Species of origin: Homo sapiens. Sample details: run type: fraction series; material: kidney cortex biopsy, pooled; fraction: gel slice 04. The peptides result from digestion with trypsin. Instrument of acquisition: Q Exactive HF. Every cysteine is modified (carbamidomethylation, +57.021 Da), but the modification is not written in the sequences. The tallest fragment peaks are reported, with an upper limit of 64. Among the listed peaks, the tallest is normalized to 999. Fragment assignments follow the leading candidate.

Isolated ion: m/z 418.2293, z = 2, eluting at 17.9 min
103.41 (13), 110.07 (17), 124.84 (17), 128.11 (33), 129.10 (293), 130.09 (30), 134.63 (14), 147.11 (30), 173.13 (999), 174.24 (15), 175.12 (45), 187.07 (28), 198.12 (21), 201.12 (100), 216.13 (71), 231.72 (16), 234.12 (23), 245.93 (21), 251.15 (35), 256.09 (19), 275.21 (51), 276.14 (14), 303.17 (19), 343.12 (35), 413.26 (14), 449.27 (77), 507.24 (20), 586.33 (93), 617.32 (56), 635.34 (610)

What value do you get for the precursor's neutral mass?
834.444 Da, which is the difference m/z − 1.00728 multiplied by 2.

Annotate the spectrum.
147.11: y1 +K
275.21: y2 +K
449.27: y4 +SS
635.34: y6 +GE
201.12: b2 +SI
129.10: y1-H2O
130.09: y1-NH3
216.13: y4-H2O^2+
617.32: y6-H2O
173.13: a2
187.07: internal GE
303.17: internal SSK

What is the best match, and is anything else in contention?
SIGESSKK
Match confidence: good